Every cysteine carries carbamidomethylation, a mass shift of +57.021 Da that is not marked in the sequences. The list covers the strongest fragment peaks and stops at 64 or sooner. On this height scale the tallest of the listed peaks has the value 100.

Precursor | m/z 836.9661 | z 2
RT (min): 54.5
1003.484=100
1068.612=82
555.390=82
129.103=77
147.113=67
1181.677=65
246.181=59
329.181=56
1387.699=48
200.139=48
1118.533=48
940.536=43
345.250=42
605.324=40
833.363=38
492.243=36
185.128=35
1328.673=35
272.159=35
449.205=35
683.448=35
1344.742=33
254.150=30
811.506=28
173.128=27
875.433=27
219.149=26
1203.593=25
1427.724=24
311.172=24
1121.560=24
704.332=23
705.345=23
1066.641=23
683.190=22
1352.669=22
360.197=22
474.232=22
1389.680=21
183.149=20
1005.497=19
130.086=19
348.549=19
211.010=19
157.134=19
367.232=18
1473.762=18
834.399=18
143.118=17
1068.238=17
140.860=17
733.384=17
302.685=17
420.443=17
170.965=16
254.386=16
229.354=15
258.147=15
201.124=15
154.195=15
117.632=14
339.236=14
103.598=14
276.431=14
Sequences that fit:
#1 AKEYIQEQGAPIVVK - confident
Modifications: none; Theoretical neutral mass: 1671.9196 Da; Error: -1.1 ppm; Share of listed intensity explained: 50%; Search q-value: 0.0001; Stretches of unproven order: A1-K2, G9-A10, P11-I12
Fragment assignments:
- y10, 1068.612
- y5, 555.390
- y1-H2O, 129.103
- y1, 147.113
- y11, 1181.677
- y2, 246.181
- b3, 329.181
- b2, 200.139
- b10, 1118.533
- y9, 940.536
- y3, 345.250
- b5, 605.324
- b4, 492.243
- b12, 1328.673
- y7, 683.448
- y12, 1344.742
- y8, 811.506
- b13, 1427.724
- b3-H2O, 311.172
- b4-H2O, 474.232
- y1-NH3, 130.086
- b6, 733.384

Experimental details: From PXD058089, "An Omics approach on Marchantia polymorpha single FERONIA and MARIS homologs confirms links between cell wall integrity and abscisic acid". Organism of origin: Marchantia polymorpha. Sample conditions: run type: fraction series; material: thallus with rhizoids; pooled conditions: Tak-1, Tak-2, Mpfer-1, Mpmri-1; extract: strong cation exchange fractionation; fraction: SCX fraction 6. The peptides result from digestion with trypsin. Instrument used: Q Exactive Plus. Fragmentation used: HCD.